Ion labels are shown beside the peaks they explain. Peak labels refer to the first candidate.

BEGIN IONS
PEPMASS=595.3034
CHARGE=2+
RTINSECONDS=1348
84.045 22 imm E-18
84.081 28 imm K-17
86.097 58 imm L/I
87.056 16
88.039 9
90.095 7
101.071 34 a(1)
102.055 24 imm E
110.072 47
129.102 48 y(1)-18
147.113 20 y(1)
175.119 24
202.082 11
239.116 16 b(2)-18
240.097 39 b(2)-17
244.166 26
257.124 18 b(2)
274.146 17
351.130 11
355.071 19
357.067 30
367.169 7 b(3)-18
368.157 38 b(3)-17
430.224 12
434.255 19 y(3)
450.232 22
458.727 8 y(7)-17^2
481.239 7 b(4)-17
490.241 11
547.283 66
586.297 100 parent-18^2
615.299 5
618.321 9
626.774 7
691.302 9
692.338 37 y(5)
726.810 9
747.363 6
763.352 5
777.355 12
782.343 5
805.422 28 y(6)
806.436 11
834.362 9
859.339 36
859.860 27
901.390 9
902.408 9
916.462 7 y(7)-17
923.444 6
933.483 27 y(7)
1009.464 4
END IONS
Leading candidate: QQQLEEMRK
ID confidence: confident, 99%
Also possible: none in contention
Molecular formula: C48H84N16O17S; Calculated monoisotopic mass: 1188.5921 Da; Precursor mass error: +0.1 ppm; Bond coverage: 5 of 8; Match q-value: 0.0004; Protein: Afadin (Afdn, Q9QZQ1); Protein positions: 1611-1619; Protein's organism: Mus musculus; Precursor neutral mass: 1188.592 Da

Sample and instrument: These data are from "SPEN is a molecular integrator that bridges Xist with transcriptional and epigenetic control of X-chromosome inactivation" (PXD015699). Source species: Mus musculus. Sample conditions: material: nuclear extract; extract: GFP-trap immunoprecipitate. Digestion protease: trypsin. MS instrument: Q Exactive HF-X | fragmentation: HCD.